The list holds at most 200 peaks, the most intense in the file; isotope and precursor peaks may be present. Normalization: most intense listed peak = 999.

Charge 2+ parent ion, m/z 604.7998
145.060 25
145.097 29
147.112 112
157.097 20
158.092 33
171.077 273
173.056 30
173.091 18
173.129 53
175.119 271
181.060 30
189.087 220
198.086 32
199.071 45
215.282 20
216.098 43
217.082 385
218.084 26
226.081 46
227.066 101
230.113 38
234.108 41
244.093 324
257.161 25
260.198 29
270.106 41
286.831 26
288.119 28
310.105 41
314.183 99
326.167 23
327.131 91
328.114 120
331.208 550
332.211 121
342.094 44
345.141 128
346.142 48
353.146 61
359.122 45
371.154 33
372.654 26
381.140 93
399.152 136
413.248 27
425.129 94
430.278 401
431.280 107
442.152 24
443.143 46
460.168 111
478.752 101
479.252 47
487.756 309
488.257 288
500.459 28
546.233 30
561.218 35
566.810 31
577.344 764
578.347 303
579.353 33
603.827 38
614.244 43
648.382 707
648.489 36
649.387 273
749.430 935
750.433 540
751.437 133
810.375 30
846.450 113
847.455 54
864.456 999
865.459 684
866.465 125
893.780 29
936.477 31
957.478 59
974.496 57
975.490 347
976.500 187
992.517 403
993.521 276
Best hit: TDQDTAFVGVR (prob. 0.99)
Molecular formula: C51H81N15O19
Calculated monoisotopic mass: 1207.5833 Da
Precursor mass error: +1.4 ppm
Explained intensity: 85%
Bond coverage: 8 of 10
Protein's organism: Bdellovibrio bacteriovorus
Stretches of unproven order: T1-D2, G9-V10
Fragment matches: 175.119 = y1, 331.208 = y3, 430.278 = y4, 577.344 = y5, 648.382 = y6, 749.430 = y7, 864.456 = y8, 992.517 = y9, 217.082 = b2, 345.141 = b3, 460.168 = b4, 561.218 = b5, 158.092 = y1-NH3, 257.161 = y2-NH3, 314.183 = y3-NH3, 413.248 = y4-NH3, 846.450 = y8-H2O, 975.490 = y9-NH3, 487.756 = y9-H2O 2+, 199.071 = b2-H2O, 327.131 = b3-H2O, 328.114 = b3-NH3, 442.152 = b4-H2O, 443.143 = b4-NH3, 614.244 = b6-H2O, 189.087 = a2, 145.097 = int(TA-CO), 157.097 = int(VG), 173.091 = int(TA), 216.098 = int(DQ-CO), 244.093 = int(DQ), 270.106 = int(DTA-H2O), 288.119 = int(DTA), 359.122 = int(DQD), 218.084 = b2 isotope, 332.211 = y3 isotope, 346.142 = b3 isotope, 431.280 = y4 isotope, 488.257 = y9-H2O 2+ isotope, 578.347 = y5 isotope, 579.353 = y5 2nd isotope, 649.387 = y6 isotope, 750.433 = y7 isotope, 751.437 = y7 2nd isotope, 847.455 = y8-H2O isotope, 865.459 = y8 isotope, 866.465 = y8 2nd isotope, 976.500 = y9-NH3 isotope, 993.521 = y9 isotope

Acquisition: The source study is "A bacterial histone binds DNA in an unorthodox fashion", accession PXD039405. Experimental condition: organism: Bdellovibrio bacteriovorus; material: cells; extract: whole cell extract; method: Q Exactive, HCD, 120 min gradient. Proteolysis was carried out with trypsin. Fragmentation method: HCD.